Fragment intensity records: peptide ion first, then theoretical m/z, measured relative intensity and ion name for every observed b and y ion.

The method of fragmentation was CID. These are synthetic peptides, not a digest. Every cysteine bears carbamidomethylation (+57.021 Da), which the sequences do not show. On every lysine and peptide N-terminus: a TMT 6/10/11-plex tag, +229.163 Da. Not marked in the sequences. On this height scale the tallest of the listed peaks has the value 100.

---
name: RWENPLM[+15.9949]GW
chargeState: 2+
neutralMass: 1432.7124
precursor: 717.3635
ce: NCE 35
m_z: [409.15,456.75,513.29,572.35,586.81,615.32,619.29,701.39,815.44,1025.57]
abundance: [10,20,70,10,70,100,20,40,50,30]
label: ["y3","b5++","b6++","b2","b7++","b8++","y5","b3","b4","b6"]

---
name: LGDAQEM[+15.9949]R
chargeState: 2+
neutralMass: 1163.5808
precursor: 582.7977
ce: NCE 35
m_z: [175.12,322.15,343.25,400.28,451.20,515.30,586.34,650.29,714.40,765.32,822.34,843.44,990.48]
abundance: [2,19,5,2,3,100,21,59,7,1,6,52,5]
label: ["y1","y2","b1","b2","y3","b3","b4","y5","b5","y6","y7","b6","b7"]

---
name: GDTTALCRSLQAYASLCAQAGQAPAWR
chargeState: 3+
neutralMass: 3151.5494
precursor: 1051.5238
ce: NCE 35
m_z: [402.22,529.29,552.79,600.33,604.31,652.85,675.35,716.87,728.38,743.86,752.39,785.41,788.44,833.92,856.44,860.91,869.44,912.96,948.47,969.50,981.49,984.50,1025.00,1055.54,1085.04,1103.05,1104.57,1149.06,1183.07,1184.58,1213.09,1215.57,1239.61,1275.13,1277.12,1304.68,1312.64,1328.65,1361.17,1376.18,1396.69,1415.68,1432.74,1433.69,1486.72,1489.73,1503.78,1649.79,1666.84,1720.82,1737.88,1938.00]
abundance: [29,50,14,29,14,21,21,29,14,21,50,43,29,71,36,7,64,57,29,36,29,57,79,21,21,29,14,71,14,43,29,64,29,36,57,43,100,29,14,86,36,43,29,21,36,43,7,14,7,14,7,7]
label: ["b2","y4","b8++","y5","b4","b10++","b5","b11++","y6","y14++","b12++","y7","b6","b13++","y8","y16++","b14++","b15++","b7","b16++","y18++","y9","y19++","y10","b18++","y20++","b8","b19++","y21++","b20++","b21++","y11","y22++","y23++","b22++","b10","b23++","y12","b24++","y25++","b25++","y13","b11","y26++","y14","b26++","b12","y15","b13","y16","b14","b16"]